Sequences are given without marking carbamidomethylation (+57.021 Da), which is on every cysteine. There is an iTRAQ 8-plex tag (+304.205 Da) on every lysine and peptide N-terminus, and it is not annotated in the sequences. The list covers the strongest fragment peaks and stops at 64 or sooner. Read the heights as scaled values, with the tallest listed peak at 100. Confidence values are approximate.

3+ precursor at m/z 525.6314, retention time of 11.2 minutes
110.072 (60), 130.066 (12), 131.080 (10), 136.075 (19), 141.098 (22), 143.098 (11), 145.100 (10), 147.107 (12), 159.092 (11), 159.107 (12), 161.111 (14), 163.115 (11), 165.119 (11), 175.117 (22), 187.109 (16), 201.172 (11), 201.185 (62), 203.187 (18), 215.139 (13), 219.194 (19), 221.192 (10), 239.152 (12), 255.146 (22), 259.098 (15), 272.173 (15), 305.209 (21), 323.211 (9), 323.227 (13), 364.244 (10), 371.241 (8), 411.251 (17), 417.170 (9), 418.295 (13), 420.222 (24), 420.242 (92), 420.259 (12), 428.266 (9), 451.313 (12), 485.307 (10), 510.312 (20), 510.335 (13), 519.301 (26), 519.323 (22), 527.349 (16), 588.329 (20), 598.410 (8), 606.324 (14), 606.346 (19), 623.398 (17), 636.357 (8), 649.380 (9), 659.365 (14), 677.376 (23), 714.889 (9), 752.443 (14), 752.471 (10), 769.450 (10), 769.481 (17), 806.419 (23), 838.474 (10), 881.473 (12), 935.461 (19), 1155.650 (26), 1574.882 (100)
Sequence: DVSAEEIVRPR (very strong, 99%)
PTMs: only the fixed ones
Chemical formula: C60[13C]7H115N20[15N]O22
Share of listed intensity explained: 47%
Cleavages seen: 10 of 10
Measured neutral mass: 1573.872 Da
Peak assignments: y1 (175.117) | y2-NH3 (255.146) | y2 (272.173) | y3-NH3 (411.251) | b1 (420.242) | y3 (428.266) | y4-NH3 (510.312) | b2 (519.301) | y4 (527.349) | b3-H2O (588.329) | b3 (606.346) | y5-NH3 (623.398) | a4 (649.380) | b4-H2O (659.365) | b4 (677.376) | y6-NH3 (752.443) | y6 (769.481) | b5 (806.419) | y7-NH3 (881.473) | b6 (935.461) | y10 (1155.650) | parent (1574.882)

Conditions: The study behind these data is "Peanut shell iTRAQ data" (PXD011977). Organism of origin: Arachis hypogaea. Sample details: run type: fraction series; material: shell; extract: high-pH reversed-phase peptide fraction; itraq channels: mixed treatment conditions. Peptides were generated by digestion with trypsin. Spectra from TripleTOF 5600.